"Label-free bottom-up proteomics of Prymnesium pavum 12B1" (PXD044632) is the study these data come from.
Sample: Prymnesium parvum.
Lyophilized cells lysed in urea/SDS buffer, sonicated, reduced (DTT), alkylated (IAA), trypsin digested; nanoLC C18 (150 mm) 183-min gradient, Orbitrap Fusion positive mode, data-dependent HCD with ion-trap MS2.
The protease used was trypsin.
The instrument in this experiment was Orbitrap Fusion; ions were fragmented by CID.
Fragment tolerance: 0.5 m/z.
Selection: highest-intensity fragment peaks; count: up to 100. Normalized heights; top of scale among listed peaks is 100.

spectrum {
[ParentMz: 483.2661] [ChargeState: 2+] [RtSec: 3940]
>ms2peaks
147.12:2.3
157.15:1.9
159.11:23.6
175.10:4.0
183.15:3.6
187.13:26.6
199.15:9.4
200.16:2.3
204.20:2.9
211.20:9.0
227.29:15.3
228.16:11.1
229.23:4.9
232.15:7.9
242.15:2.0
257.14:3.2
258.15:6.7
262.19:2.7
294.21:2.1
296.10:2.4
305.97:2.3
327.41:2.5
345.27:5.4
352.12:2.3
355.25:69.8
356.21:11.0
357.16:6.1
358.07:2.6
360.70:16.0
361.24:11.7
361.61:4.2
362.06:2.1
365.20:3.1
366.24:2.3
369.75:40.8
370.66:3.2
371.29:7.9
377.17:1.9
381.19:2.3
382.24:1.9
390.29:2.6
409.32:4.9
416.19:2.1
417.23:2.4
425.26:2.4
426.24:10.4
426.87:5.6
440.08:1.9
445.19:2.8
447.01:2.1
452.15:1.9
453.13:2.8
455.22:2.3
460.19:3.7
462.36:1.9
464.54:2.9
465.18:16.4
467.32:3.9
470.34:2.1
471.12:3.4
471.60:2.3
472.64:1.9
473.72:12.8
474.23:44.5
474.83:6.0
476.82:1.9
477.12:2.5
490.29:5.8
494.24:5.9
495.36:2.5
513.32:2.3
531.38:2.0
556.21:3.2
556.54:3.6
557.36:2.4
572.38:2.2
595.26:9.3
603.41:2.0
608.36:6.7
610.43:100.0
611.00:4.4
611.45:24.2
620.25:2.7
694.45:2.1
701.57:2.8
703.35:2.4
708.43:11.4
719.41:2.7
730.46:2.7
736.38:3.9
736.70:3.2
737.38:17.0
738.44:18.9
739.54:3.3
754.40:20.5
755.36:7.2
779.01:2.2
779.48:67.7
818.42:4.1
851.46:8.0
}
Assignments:
mz,ion
147.12,y1
159.11,a2
187.13,b2
204.20,y2
258.15,b3
371.29,b4
474.23,parent-H2O^2
595.26,y5
708.43,y6
779.48,y7
Best match: SVALDYIGK
Estimated probability: 90%
Matched intensity: 24%; Backbone bonds with an ion: 5 of 8; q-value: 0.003; Neutral mass: 964.518 Da